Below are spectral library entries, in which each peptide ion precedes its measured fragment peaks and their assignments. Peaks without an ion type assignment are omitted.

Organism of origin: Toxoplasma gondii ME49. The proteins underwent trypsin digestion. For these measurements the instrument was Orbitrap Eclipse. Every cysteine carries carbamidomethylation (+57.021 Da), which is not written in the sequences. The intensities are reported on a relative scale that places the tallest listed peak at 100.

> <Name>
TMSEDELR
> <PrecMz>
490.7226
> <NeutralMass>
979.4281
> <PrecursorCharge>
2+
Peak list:
879.384 (int. 8) (y7)
748.346 (int. 100) (y6)
731.317 (int. 2) (y6-NH3)
730.333 (int. 3) (y6-H2O)
643.307 (int. 2) (y5-H2O)
532.273 (int. 12) (y4)
461.152 (int. 3) (SEDE internal)
417.246 (int. 11) (y3)
332.109 (int. 2) (SED internal)
288.204 (int. 15) (y2)
271.178 (int. 2) (y2-NH3)
245.076 (int. 2) (ED internal)
233.096 (int. 8) (b2)
217.082 (int. 3) (SE internal)
205.101 (int. 40) (a2)
189.087 (int. 2) (SE-CO internal)
175.119 (int. 10) (y1)
158.093 (int. 2) (y1-NH3)
104.053 (int. 6) (Imm-M)
102.055 (int. 2) (Imm-E)
86.096 (int. 6) (Imm-L/I)
84.044 (int. 3) (Imm-E-H2O)
How sure: secure

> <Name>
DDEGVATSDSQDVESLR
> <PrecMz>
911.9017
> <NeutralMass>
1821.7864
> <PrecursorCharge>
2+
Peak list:
1463.703 (int. 6) (y14)
1406.672 (int. 6) (y13)
1307.608 (int. 100) (y12)
1289.599 (int. 13) (y12-H2O)
1236.570 (int. 60) (y11)
1218.558 (int. 4) (y11-H2O)
1135.523 (int. 48) (y10)
1117.502 (int. 3) (y10-H2O)
1048.488 (int. 23) (y9)
1031.465 (int. 2) (y9-NH3)
933.463 (int. 36) (y8)
846.431 (int. 5) (y7)
718.375 (int. 8) (y6)
670.270 (int. 2) (b7-H2O)
603.346 (int. 20) (y5)
587.236 (int. 3) (b6)
559.235 (int. 3) (a6)
516.190 (int. 6) (b5)
504.278 (int. 11) (y4)
498.187 (int. 2) (b5-H2O)
488.198 (int. 7) (a5)
417.125 (int. 27) (b4)
401.167 (int. 3) (DEGV internal)
399.114 (int. 10) (b4-H2O)
375.234 (int. 12) (y3)
360.103 (int. 7) (b3)
331.125 (int. 2) (DSQ internal)
302.097 (int. 8) (DEG internal)
288.202 (int. 2) (y2)
286.140 (int. 2) (EGV internal)
284.088 (int. 2) (DEG-H2O internal)
268.129 (int. 3) (EGV-H2O internal)
245.076 (int. 4) (DE internal)
231.061 (int. 20) (b2)
228.136 (int. 2) (GVA internal)
213.050 (int. 2) (b2-H2O)
203.065 (int. 8) (a2)
187.071 (int. 8) (EG internal)
175.118 (int. 10) (y1)
157.096 (int. 2) (GV internal)
129.101 (int. 4) (GV-CO internal)
102.055 (int. 2) (Imm-E)
How sure: secure

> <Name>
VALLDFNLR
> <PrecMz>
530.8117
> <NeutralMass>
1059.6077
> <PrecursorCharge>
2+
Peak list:
961.546 (int. 41) (y8)
890.510 (int. 77) (y7)
873.486 (int. 1) (y7-NH3)
777.427 (int. 99) (y6)
760.407 (int. 1) (y6-NH3)
664.342 (int. 100) (y5)
647.313 (int. 2) (y5-NH3)
549.316 (int. 44) (y4)
490.232 (int. 1) (LDFN internal)
402.246 (int. 4) (y3)
389.217 (int. 2) (y6^2)
385.221 (int. 2) (y3-NH3)
342.203 (int. 3) (LLD internal)
298.214 (int. 1) (ALL internal)
288.203 (int. 2) (y2)
284.198 (int. 20) (b3)
271.177 (int. 1) (y2-NH3)
262.120 (int. 1) (FN internal)
229.119 (int. 1) (LD internal)
227.176 (int. 6) (LL internal)
201.124 (int. 1) (LD-CO internal)
199.181 (int. 17) (LL-CO internal)
185.129 (int. 6) (AL internal)
175.119 (int. 8) (y1)
171.113 (int. 49) (b2)
157.133 (int. 6) (AL-CO internal)
143.118 (int. 30) (a2)
120.081 (int. 8) (Imm-F)
86.096 (int. 46) (Imm-L/I)
How sure: secure

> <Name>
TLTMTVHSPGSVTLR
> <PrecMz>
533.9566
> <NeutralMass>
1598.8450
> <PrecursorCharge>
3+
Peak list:
953.517 (int. 41) (y9)
816.459 (int. 59) (y8)
729.428 (int. 80) (y7)
693.366 (int. 55) (y13^2)
684.367 (int. 33) (y13-H2O^2)
642.843 (int. 12) (y12^2)
632.373 (int. 10) (y6)
577.324 (int. 13) (y11^2)
477.263 (int. 31) (y9^2)
468.253 (int. 14) (y9-H2O^2)
365.216 (int. 10) (y7^2)
334.144 (int. 15) (TMT internal)
316.132 (int. 10) (TMT-H2O internal)
215.139 (int. 28) (b2)
201.122 (int. 11) (TV internal)
187.144 (int. 100) (a2)
175.119 (int. 25) (y1)
173.129 (int. 12) (TV-CO internal)
110.071 (int. 32) (Imm-H)
104.053 (int. 12) (Imm-M)
How sure: secure

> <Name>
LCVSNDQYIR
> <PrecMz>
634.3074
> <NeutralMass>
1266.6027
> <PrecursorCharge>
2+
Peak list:
1154.522 (int. 13) (y9)
994.494 (int. 98) (y8)
976.485 (int. 3) (y8-H2O)
895.426 (int. 100) (y7)
878.401 (int. 4) (y7-NH3)
808.398 (int. 16) (y6)
694.350 (int. 6) (y5)
579.325 (int. 21) (y4)
451.266 (int. 4) (y3)
288.203 (int. 3) (y2)
274.122 (int. 36) (b2)
260.106 (int. 5) (CV internal)
246.127 (int. 11) (a2)
244.092 (int. 2) (DQ internal)
232.111 (int. 15) (CV-CO internal)
175.119 (int. 11) (y1)
136.075 (int. 3) (Imm-Y)
133.043 (int. 2) (Imm-C(cam))
How sure: secure